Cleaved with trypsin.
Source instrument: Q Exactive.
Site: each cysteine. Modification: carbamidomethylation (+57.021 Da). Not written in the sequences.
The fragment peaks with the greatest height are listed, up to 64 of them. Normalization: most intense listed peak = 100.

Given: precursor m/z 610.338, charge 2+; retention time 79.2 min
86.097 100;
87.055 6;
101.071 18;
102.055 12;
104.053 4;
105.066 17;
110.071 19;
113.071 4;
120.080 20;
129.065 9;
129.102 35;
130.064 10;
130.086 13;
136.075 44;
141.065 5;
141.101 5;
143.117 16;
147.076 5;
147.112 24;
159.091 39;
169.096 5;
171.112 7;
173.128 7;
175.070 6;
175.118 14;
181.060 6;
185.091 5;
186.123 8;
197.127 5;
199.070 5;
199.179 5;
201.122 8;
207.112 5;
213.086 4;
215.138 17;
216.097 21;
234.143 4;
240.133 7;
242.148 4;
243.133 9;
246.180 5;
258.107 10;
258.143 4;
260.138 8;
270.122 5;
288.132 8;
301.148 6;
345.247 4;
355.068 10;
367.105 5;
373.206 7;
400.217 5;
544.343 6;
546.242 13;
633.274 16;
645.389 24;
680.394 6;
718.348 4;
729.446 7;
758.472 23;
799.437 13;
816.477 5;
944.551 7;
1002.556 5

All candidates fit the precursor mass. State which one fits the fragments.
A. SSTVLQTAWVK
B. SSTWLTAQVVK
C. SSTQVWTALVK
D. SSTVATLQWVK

B
Ion matches (b and y): 4 for A, 8 for B, 4 for C and 4 for D.

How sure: 99%
Fragment matches:
| m/z | ion |
|---|---|
| 86.097 | imm(L/I) |
| 101.071 | imm(Q) |
| 129.102 | y1-H2O |
| 130.086 | y1-NH3 |
| 147.076 | a2 |
| 147.112 | y1 |
| 159.091 | imm(W) |
| 175.070 | b2 |
| 246.180 | y2 |
| 258.107 | b3-H2O |
| 301.148 | internal TAQ |
| 345.247 | y3 |
| 400.217 | internal TAQV |
| 544.343 | y5 |
| 645.389 | y6 |
| 758.472 | y7 |
| 944.551 | y8 |